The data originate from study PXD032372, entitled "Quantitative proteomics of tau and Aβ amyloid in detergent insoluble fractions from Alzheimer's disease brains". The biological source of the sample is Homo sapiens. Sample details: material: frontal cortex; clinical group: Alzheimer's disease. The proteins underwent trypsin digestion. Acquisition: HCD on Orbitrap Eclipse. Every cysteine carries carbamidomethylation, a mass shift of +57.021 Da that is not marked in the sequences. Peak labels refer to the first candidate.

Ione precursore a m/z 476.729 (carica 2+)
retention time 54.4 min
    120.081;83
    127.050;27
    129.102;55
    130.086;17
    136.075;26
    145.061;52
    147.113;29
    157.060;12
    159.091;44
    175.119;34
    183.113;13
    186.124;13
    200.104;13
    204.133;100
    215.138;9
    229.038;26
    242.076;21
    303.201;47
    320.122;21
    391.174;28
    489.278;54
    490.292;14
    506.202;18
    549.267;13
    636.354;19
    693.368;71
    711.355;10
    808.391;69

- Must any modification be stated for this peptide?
  No, nothing to report.

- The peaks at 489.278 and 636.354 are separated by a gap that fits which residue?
  The gap amounts to 147.076; the matching residue is phenylalanine (F) at residue mass 147.068.

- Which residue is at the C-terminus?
  K, lysine.

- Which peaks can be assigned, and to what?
  120.081 → immonium F
127.050 → b2-H2O
129.102 → y1-H2O
130.086 → y1-NH3
145.061 → b2
147.113 → y1
159.091 → immonium W
186.124 → y2-H2O
204.133 → y2
242.076 → b3-H2O
303.201 → y3
320.122 → internal DGF
391.174 → internal GFW
489.278 → y4
506.202 → internal DGFW
636.354 → y5
693.368 → y6
808.391 → y7

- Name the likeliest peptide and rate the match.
  GSDGFWVGK
ID confidence: 99%

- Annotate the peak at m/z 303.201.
  m/z: 303.201 | Ion: y3 | Description: the last 3 residues (VGK), charge 1+

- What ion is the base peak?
  What appears at m/z 204.133 is y2, namely the last 2 residues (GK), charge 1+.